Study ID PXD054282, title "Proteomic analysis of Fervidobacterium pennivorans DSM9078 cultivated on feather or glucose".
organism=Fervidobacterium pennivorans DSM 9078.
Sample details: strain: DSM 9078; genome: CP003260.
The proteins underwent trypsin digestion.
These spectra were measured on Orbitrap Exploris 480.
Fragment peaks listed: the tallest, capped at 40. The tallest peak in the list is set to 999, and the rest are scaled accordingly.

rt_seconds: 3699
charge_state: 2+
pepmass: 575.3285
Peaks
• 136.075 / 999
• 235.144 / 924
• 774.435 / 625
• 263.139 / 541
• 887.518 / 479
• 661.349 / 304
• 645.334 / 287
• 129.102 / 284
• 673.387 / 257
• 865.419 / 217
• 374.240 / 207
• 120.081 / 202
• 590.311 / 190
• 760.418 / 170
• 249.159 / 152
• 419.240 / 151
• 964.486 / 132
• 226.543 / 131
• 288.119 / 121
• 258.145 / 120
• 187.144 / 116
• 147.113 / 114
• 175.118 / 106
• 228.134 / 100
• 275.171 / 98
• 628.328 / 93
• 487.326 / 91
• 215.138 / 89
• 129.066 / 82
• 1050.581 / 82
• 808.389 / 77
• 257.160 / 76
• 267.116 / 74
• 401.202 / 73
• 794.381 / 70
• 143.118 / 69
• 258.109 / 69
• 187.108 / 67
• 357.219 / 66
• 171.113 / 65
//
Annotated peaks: immonium Y 136.075 | a2 235.144 | y7 774.435 | b2 263.139 | y8 887.518 | y1-H2O 129.102 | y6 673.387 | y3 374.240 | TGE internal 288.119 | IT-CO internal 187.144 | y1 147.113 | LN internal 228.134 | y4 487.326 | IT internal 215.138 | y9 1050.581 | ITGE internal 401.202
Top candidate: VYITGELNLK [very strong, 99%]
Mods: none
Elemental formula: C53H88N12O16
Error: -1.5 ppm
Explained intensity: 62%
Backbone bonds with an ion: 7 of 9
Protein's organism: Fervidobacterium pennivorans
Observed mass: 1148.642 Da
Residues whose order the peaks leave open: G5-E6, N8-L9